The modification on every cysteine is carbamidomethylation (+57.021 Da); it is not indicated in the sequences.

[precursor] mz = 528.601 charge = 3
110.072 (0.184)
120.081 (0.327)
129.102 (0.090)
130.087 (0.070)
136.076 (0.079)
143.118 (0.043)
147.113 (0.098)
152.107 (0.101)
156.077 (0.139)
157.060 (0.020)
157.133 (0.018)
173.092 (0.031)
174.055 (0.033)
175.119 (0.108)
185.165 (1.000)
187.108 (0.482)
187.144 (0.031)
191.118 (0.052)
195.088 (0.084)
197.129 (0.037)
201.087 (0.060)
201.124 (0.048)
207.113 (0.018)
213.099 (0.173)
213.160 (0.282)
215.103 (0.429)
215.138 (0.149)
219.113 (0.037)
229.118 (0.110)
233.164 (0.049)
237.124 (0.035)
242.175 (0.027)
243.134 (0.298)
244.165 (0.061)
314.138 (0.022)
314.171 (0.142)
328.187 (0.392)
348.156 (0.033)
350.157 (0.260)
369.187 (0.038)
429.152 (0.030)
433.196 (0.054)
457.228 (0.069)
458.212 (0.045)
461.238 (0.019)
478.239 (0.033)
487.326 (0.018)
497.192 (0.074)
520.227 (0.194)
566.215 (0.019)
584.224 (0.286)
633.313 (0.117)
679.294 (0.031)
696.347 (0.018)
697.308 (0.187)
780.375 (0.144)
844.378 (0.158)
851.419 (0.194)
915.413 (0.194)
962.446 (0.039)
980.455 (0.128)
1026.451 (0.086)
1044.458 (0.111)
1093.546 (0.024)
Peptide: VLDVLEAFLSM[+15.9949]HGH (prob. 99%)
Molecular formula: C71H110N18O21S
Bond coverage: 11 of 13
Explained peaks: 110.072 imm H, 120.081 imm F, 156.077 y1, 173.092 EA-CO internal, 185.165 a2, 187.108 DV-CO internal, 191.118 AF-CO internal, 195.088 y2-H2O, 201.087 EA internal, 201.124 LS internal, 213.099 y2, 213.160 b2, 215.103 DV internal, 215.138 LE-CO internal, 219.113 AF internal, 229.118 LD internal, 243.134 LE internal, 314.171 LEA internal, 328.187 b3, 348.156 EAF internal, 350.157 y3, 429.152 SM[+15.9949]HG internal, 433.196 y4-CH4SO, 457.228 DVLE internal, 458.212 y8^2, 461.238 LEAF internal, 497.192 y4, 520.227 y5-CH4SO, 566.215 y5-H2O, 584.224 y5, 633.313 y6-CH4SO, 679.294 y6-H2O, 697.308 y6, 780.375 y7-CH4SO, 844.378 y7, 851.419 y8-CH4SO, 915.413 y8, 980.455 y9-CH4SO, 1026.451 y9-H2O, 1044.458 y9, 1093.546 y10-CH4SO

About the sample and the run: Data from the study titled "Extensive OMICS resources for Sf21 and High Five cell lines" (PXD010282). Organisms in this study: Spodoptera frugiperda and Trichoplusia ni. Recorded for this sample: strain: Sf21; material: cells; extract: tryptic peptides, high pH reversed-phase prefractionated; method: MaxQuant Andromeda peak list, HCD FTMS. Enzyme: trypsin. Multiply charged fragments may be listed at their singly charged m/z, since the data were charge-deconvoluted.